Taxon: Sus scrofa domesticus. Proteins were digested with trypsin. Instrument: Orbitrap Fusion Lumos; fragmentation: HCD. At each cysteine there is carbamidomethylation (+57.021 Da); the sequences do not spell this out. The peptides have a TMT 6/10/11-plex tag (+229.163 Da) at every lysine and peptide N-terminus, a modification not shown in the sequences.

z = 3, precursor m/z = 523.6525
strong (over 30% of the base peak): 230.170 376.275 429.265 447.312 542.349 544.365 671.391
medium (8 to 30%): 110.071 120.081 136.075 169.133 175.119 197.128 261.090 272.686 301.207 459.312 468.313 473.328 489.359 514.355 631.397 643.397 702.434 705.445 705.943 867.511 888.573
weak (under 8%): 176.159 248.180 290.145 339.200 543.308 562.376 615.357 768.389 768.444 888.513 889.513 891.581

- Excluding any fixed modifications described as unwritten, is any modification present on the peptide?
  No modification to report.

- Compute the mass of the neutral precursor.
  1567.936 Da; that is (m/z − 1.00728) times 3.

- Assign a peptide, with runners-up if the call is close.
  AQLEPVASPAK - near certain

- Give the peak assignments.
  int(PV-CO) (169.13), int(PV) (197.13), tag ion (230.17), y3 2+ (272.69), b1 (301.21), y1 (376.28), b2 (429.27), y2 (447.31), a3 (514.36), b3 (542.35), y3 (544.37), y4 (631.40), a4 (643.40), b4 (671.39), y5 (702.43), b5 (768.44), b6 (867.51)

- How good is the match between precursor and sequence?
  Since the calculated m/z is 523.6519, the error works out to +1.1 ppm.